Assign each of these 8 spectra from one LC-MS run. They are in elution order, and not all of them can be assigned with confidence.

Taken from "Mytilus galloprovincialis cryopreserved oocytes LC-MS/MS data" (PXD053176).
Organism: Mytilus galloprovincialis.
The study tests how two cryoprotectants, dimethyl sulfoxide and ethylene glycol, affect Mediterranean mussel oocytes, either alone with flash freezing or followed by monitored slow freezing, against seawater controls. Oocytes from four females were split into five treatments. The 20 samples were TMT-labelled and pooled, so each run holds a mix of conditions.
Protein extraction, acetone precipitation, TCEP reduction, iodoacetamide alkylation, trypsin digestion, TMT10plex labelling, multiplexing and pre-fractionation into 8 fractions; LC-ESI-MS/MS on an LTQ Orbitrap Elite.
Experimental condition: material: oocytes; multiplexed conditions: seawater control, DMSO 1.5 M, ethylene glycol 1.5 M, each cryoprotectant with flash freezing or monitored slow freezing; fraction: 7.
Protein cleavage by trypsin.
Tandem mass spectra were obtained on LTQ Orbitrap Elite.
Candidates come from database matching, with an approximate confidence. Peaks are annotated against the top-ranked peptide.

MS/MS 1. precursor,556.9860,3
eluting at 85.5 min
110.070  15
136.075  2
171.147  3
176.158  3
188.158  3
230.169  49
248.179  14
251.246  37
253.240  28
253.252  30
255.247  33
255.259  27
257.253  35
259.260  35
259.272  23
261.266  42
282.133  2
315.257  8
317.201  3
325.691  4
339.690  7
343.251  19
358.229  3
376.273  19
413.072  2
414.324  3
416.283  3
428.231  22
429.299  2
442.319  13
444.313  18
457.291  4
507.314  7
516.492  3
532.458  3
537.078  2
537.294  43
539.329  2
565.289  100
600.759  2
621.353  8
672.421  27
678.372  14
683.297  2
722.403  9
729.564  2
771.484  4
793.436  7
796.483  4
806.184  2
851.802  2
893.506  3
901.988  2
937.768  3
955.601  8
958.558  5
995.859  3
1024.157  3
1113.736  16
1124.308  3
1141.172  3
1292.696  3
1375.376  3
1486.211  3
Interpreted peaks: 376.273 is y1; 507.314 is y2; 621.353 is y3; 722.403 is y4; 793.436 is y5; 428.231 is b2; 565.289 is b3; 678.372 is b4; 339.690 is b4++; 537.294 is a3; 110.070 is imm(H); 230.169 is tag ion
Possible identities:
1) (+229.16)-TN(-17.03)HLVVATNMK(+229.16) | medium

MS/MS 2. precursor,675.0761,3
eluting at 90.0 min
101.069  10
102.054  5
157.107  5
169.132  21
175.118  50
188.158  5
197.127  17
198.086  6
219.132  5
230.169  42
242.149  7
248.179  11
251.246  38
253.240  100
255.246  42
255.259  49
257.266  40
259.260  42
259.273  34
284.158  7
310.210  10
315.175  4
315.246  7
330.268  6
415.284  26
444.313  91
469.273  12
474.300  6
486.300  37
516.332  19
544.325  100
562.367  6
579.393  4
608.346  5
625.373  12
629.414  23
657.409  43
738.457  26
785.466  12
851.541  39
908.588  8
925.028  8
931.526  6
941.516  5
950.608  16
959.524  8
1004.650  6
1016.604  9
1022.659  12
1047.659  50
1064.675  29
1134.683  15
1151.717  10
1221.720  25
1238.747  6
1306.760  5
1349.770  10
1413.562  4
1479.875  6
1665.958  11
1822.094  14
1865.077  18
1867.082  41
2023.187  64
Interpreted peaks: 175.118 is y1; 486.300 is y4; 1151.717 is y10; 1238.747 is y11; 1665.958 is y15; 415.284 is b2; 544.325 is b3; 657.409 is b4; 785.466 is b5; 959.524 is b7; 157.107 is y1-H2O; 469.273 is y4-NH3; 625.373 is y5-NH3; 738.457 is y6-NH3; 851.541 is y7-NH3; 950.608 is y8-NH3; 1047.659 is y9-NH3; 1134.683 is y10-NH3; 1221.720 is y11-NH3; 1349.770 is y12-NH3; 941.516 is b7-H2O; 330.268 is a1; 516.332 is a3; 629.414 is a4; 169.132 is PV-CO internal; 197.127 is PV internal; 242.149 is LQ internal; 284.158 is SPV internal; 310.210 is PVL internal; 579.393 is PVLIR internal; 101.069 is imm(Q); 102.054 is imm(E); 230.169 is tag ion
Possible identities:
1) (+229.16)-KGELQSSPVLIRPTLR | high

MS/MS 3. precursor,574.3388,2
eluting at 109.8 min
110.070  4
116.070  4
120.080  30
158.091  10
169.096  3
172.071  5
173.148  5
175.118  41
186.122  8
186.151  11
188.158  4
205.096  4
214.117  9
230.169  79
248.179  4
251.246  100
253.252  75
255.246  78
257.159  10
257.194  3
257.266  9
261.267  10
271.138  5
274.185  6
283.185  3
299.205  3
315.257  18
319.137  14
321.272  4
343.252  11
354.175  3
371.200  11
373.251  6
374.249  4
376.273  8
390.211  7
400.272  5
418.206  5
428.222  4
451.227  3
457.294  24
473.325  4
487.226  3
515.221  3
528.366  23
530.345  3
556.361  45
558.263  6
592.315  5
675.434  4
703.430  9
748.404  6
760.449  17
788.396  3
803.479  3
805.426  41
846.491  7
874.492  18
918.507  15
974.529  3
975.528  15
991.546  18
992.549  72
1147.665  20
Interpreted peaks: 175.118 is y1; 274.185 is y2; 592.315 is y5; 748.404 is y7; 805.426 is y8; 343.252 is b1; 400.272 is b2; 457.294 is b3; 556.361 is b4; 703.430 is b5; 760.449 is b6; 874.492 is b7; 158.091 is y1-NH3; 257.159 is y2-NH3; 371.200 is y3-NH3; 428.222 is y4-NH3; 788.396 is y8-NH3; 315.257 is a1; 528.366 is a4; 675.434 is a5; 846.491 is a7; 1147.665 is precursor; 214.117 is GGV internal; 271.138 is GNV internal; 319.137 is FGN internal; 418.206 is VFGN internal; 120.080 is imm(F); 230.169 is tag ion
Possible identities:
1) (+229.16)-IGGVFGNVR | medium

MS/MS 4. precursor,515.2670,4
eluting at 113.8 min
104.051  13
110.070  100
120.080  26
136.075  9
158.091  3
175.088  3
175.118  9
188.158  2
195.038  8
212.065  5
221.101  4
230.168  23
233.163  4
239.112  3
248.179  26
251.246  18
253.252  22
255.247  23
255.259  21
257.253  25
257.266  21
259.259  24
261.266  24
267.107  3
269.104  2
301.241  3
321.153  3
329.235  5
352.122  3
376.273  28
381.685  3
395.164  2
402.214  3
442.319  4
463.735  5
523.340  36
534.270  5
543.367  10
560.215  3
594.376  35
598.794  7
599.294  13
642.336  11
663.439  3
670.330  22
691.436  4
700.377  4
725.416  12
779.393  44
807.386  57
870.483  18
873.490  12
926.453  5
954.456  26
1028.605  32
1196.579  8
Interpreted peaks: 376.273 is y1; 523.340 is y2; 594.376 is y3; 725.416 is y4; 599.294 is b4; 670.330 is b5; 807.386 is b6; 954.456 is b7; 534.270 is b8++; 1196.579 is b9; 598.794 is b9++; 642.336 is a5; 779.393 is a6; 239.112 is EH-CO internal; 267.107 is EH internal; 269.104 is HM internal; 104.051 is imm(M); 110.070 is imm(H); 120.080 is imm(F); 230.168 is tag ion
Possible identities:
1) (+229.16)-N(-17.03)NGTAHFLEHMAFK(+229.16) | very low
2) (+229.16)-NN(-17.03)GTAHFLEHMAFK(+229.16) | very low

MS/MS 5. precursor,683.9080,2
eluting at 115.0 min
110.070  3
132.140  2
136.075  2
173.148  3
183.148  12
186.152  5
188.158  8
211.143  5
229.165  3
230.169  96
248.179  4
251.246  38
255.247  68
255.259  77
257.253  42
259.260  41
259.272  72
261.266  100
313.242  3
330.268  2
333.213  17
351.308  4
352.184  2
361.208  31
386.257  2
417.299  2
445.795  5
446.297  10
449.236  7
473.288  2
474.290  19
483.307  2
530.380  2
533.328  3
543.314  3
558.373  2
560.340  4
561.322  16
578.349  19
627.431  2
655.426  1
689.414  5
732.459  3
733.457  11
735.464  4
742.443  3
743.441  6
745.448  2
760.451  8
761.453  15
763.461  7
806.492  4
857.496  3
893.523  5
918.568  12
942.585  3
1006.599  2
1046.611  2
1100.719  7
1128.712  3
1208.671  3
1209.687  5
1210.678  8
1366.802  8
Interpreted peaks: 352.184 is y3; 449.236 is y4; 806.492 is y5; 893.523 is y6; 1006.599 is y7; 361.208 is b1; 474.290 is b2; 561.322 is b3; 1128.712 is b6; 543.314 is b3-H2O; 333.213 is a1; 446.297 is a2; 533.328 is a3; 1100.719 is a6; 1366.802 is precursor; 136.075 is imm(Y); 230.169 is tag ion
Possible identities:
1) (+229.16)-MISK(+229.16)PIGY | fairly high

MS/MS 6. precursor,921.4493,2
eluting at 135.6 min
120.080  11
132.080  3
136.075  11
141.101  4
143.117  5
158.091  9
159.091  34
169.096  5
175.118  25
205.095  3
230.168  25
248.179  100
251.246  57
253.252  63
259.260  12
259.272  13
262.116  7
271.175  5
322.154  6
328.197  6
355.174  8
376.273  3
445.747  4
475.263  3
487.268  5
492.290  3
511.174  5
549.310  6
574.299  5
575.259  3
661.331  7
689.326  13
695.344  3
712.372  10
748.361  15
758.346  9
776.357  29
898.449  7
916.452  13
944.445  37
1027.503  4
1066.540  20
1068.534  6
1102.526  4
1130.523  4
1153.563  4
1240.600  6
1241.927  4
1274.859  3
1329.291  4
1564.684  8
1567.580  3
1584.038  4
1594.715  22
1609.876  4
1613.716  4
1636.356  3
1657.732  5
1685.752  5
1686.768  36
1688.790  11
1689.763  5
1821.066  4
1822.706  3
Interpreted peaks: 175.118 is y1; 492.290 is y4; 549.310 is y5; 712.372 is y6; 898.449 is y7; 1066.540 is y9; 1153.563 is y10; 1240.600 is y11; 689.326 is b5; 776.357 is b6; 944.445 is b8; 1130.523 is b9; 158.091 is y1-NH3; 271.175 is y2-NH3; 328.197 is y3-NH3; 475.263 is y4-NH3; 695.344 is y6-NH3; 758.346 is b6-H2O; 487.268 is a3; 661.331 is a5; 748.361 is a6; 916.452 is a8; 1102.526 is a9; 262.116 is GFG internal; 355.174 is PAW internal; 575.259 is PAWYG internal; 120.080 is imm(F); 136.075 is imm(Y); 159.091 is imm(W); 230.168 is tag ion
Possible identities:
1) (+229.16)-Q(-17.03)SSSSSPAWYGFGLR | medium

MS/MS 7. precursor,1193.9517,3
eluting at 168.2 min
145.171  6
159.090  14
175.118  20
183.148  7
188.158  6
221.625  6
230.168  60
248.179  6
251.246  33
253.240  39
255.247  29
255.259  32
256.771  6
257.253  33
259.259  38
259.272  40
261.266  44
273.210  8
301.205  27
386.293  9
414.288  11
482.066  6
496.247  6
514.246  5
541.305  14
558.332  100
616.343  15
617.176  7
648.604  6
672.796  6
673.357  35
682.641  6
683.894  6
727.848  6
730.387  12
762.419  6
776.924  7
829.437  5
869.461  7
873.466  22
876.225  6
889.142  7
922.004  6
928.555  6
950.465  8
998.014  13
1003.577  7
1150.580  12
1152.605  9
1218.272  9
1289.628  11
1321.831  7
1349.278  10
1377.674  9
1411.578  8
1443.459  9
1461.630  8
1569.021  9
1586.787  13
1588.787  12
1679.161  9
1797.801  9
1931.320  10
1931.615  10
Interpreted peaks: 175.118 is y1; 558.332 is y5; 673.357 is y6; 873.466 is y8; 1586.787 is y14; 301.205 is b1; 414.288 is b2; 616.343 is b4; 730.387 is b5; 950.465 is b7; 869.461 is b11++; 541.305 is y5-NH3; 273.210 is a1; 386.293 is a2; 159.090 is imm(W); 230.168 is tag ion
Possible identities:
1) (+229.16)-AISDNYGK(+229.16)PFWQQPITTWDTVN(+0.98)NVGLR | fairly high

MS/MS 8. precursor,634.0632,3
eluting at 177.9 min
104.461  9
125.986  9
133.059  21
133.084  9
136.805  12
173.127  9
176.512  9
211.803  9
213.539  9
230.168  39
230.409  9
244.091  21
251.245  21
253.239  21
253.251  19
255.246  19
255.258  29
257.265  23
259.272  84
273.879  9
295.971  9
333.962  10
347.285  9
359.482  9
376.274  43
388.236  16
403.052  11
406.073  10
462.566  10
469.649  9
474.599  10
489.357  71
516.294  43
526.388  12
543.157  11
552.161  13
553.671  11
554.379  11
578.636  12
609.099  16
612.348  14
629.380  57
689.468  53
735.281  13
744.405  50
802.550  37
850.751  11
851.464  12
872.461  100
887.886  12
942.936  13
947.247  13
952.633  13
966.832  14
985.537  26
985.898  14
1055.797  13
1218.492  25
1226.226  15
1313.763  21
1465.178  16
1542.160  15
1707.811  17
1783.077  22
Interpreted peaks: 376.274 is y1; 489.357 is y2; 689.468 is y4; 802.550 is y5; 388.236 is b2; 516.294 is b3; 629.380 is b4; 744.405 is b5; 872.461 is b6; 985.537 is b7; 612.348 is b4-NH3; 230.168 is tag ion
Possible identities:
1) (+229.16)-GTQLN(+0.98)QILISILK(+229.16) | high